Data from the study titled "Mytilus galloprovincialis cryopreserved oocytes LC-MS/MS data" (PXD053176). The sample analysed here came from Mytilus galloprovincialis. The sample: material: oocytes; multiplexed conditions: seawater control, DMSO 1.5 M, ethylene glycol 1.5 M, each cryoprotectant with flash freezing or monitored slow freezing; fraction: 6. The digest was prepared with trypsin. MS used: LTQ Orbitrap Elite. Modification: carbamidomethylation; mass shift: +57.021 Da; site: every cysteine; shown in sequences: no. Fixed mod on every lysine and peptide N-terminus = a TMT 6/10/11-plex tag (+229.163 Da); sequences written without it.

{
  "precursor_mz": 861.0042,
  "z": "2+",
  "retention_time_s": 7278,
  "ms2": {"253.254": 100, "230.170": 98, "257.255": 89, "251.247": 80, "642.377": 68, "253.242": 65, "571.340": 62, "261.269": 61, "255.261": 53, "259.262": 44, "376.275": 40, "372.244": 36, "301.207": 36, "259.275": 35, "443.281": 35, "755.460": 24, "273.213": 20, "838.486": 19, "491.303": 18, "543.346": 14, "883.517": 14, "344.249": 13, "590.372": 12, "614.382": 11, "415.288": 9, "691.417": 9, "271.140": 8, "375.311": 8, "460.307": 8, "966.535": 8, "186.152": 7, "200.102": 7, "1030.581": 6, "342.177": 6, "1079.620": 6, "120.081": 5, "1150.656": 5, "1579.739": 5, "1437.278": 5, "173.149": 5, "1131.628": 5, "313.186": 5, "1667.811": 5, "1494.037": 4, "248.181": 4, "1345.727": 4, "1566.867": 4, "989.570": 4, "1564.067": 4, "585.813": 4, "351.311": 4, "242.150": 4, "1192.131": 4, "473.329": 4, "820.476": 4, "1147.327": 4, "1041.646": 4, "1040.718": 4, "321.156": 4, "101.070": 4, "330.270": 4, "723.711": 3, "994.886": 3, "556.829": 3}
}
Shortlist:
#1 AAAQAIQFTVDK - 0.99
Mods: only the fixed ones
Molecular formula: C72[13C]8H131N17[15N]2O22
Calculated mass: 1719.9925 Da
Mass error: +0.8 ppm
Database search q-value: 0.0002
Source protein: Ribonucleoside-diphosphate reductase subunit M1 (MGAL_10B016228, A0A8B6FGC7)
Location: 381-392
Protein's organism: Mytilus galloprovincialis
Order not shown by the fragments: none
Matched peaks:
imm Q 101.070
imm F 120.081
cleaved tag 230.170
internal-AAQ 271.140
a1+ 273.213
b1+ 301.207
internal-QAI 313.186
internal-AAQA 342.177
a2+ 344.249
b2+ 372.244
y1+ 376.275
a3+ 415.288
b3+ 443.281
y2+ 491.303
a4+ 543.346
b4+ 571.340
y3+ 590.372
a5+ 614.382
b5+ 642.377
y4+ 691.417
b6+ 755.460
y5-H2O+ 820.476
y5+ 838.486
b7+ 883.517
y6+ 966.535
b8+ 1030.581
y7+ 1079.620
b9+ 1131.628
y8+ 1150.656
b11+ 1345.727